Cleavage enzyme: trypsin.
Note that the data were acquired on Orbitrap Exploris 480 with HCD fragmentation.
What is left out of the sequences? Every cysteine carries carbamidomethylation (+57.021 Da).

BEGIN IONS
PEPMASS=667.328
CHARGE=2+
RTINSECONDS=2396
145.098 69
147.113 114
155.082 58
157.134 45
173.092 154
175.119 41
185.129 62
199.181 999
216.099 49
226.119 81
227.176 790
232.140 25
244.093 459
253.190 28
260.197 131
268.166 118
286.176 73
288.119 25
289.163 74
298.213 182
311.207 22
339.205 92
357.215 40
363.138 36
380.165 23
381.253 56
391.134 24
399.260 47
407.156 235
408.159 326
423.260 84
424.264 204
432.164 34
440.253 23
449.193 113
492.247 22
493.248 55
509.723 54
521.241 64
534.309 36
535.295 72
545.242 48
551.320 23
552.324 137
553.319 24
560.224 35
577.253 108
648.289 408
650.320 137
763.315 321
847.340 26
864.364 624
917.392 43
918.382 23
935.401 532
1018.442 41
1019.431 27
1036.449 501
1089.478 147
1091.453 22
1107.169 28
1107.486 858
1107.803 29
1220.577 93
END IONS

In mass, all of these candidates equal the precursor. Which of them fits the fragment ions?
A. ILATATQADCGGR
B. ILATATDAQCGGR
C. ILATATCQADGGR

B - ILATATDAQCGGR. Matched b and y ions by option: 13 for A, 15 for B and 12 for C.

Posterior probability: 99%
Assignments: internal-AT-CO 145.098 | internal-AT-H2O 155.082 | internal-LA-CO 157.134 | internal-AT 173.092 | y1 175.119 | internal-LA 185.129 | a2 199.181 | b2 227.176 | y2 232.140 | internal-LAT-H2O 268.166 | internal-LAT 286.176 | internal-ATD 288.119 | y3 289.163 | b3 298.213 | internal-LATA 357.215 | b4-H2O 381.253 | b4 399.260 | y4-NH3 432.164 | y4 449.193 | y10-H2O++ 509.723 | y11-H2O++ 545.242 | y5-NH3 560.224 | y5 577.253 | y6 648.289 | y7 763.315 | y8-NH3 847.340 | y8 864.364 | y9-H2O 917.392 | y9-NH3 918.382 | y9 935.401 | y10-H2O 1018.442 | y10-NH3 1019.431 | y10 1036.449 | y11-H2O 1089.478 | y11 1107.486 | y12 1220.577